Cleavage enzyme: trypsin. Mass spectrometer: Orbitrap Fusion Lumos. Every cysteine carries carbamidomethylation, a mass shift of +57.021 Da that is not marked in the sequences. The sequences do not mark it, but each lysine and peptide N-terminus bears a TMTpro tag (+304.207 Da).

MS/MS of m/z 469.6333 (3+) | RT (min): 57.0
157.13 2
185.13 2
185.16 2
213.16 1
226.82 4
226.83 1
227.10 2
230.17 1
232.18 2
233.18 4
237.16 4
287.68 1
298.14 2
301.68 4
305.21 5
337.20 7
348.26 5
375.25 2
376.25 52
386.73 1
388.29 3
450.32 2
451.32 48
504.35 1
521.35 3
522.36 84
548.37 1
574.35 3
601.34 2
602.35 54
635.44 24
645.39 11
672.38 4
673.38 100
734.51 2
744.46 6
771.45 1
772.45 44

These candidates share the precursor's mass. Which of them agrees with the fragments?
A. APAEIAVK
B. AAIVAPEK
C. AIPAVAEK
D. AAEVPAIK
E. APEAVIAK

(E)
Matches among the b and y ions: 4 for A, 2 for B, 2 for C, 4 for D and 8 for E.

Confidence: secure
Assignments:
157.13 → internal IA-CO
185.13 → internal IA
185.16 → internal VI-CO
213.16 → internal VI
227.10 → internal PE
298.14 → internal PEA
305.21 → cleaved tag
348.26 → a1+
376.25 → b1+
451.32 → y1+
504.35 → y2-H2O+
522.36 → y2+
574.35 → a3+
602.35 → b3+
635.44 → y3+
645.39 → a4+
673.38 → b4+
734.51 → y4+
744.46 → a5+
772.45 → b5+